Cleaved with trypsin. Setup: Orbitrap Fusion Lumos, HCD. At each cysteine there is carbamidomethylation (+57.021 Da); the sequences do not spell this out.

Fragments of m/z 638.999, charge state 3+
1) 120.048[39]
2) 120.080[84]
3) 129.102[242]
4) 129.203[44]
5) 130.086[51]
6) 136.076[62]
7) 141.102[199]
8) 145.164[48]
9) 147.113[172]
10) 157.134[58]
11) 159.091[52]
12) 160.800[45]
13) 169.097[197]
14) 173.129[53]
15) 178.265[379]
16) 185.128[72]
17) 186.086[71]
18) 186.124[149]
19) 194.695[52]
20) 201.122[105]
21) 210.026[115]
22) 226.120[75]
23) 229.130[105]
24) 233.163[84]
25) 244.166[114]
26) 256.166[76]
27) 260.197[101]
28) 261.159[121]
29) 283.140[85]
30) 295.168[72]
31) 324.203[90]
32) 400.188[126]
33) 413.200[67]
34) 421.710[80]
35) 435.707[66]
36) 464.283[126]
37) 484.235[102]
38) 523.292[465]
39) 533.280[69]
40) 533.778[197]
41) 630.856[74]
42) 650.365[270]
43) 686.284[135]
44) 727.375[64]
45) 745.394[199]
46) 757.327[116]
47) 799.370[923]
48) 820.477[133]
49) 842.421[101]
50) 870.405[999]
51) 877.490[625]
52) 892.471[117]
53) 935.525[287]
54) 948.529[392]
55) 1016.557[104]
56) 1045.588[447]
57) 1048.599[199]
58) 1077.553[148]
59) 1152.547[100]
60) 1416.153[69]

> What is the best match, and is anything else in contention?
INRGQDDAPAGGIWGFIK - 0.99

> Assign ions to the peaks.
120.080 is immonium F, 129.102 is y1-18, 130.086 is y1-17, 141.102 is int AP-28, 147.113 is y1, 159.091 is immonium W, 169.097 is int AP, 186.086 is int GQ, 226.120 is int PAG, 233.163 is int FI-28, 260.197 is y2, 261.159 is int FI, 283.140 is int PAGG, 400.188 is b7^2, 435.707 is b8^2, 464.283 is y4, 484.235 is b9^2, 523.292 is y10^2, 650.365 is y5, 799.370 is b7, 820.477 is y7, 870.405 is b8, 877.490 is y8, 948.529 is y9, 1045.588 is y10, 1152.547 is b12

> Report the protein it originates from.
Protein PRRC1 (Prrc1, Q3UPH1), residues 199 to 216.

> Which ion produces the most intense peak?
For m/z 870.405, the assignment is b8: the first 8 residues (INRGQDDA), charge 1+.

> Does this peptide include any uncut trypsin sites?
After R3; 1 in total.